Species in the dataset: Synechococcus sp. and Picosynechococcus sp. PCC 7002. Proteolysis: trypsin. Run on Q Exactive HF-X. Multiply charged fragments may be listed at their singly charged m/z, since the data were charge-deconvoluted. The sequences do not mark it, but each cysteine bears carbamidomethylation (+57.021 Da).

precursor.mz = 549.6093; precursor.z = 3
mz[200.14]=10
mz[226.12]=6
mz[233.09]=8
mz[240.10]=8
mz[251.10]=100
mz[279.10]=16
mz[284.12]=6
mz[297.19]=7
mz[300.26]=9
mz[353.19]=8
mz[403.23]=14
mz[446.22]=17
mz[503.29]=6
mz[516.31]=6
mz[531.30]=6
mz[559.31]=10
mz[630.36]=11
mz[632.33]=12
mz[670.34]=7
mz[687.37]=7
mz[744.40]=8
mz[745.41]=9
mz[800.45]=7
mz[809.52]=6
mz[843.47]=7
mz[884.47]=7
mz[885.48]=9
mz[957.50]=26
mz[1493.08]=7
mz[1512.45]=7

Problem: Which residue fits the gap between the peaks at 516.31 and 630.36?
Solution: For a gap of 114.05, the match is asparagine (N), with residue mass 114.04.

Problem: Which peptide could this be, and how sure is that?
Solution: DYDPAKNVNNLLDR (0.99)

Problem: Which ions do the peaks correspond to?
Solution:
internal AK	200.14
a2	251.10
b2	279.10
internal DPA	284.12
internal PAK	297.19
y3	403.23
y4	516.31
y5	630.36
b12-18^2	670.34
y6	744.40
y7	843.47
y8	957.50

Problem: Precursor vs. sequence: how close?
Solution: m/z (calc) = 549.6093; error = 0.0 ppm.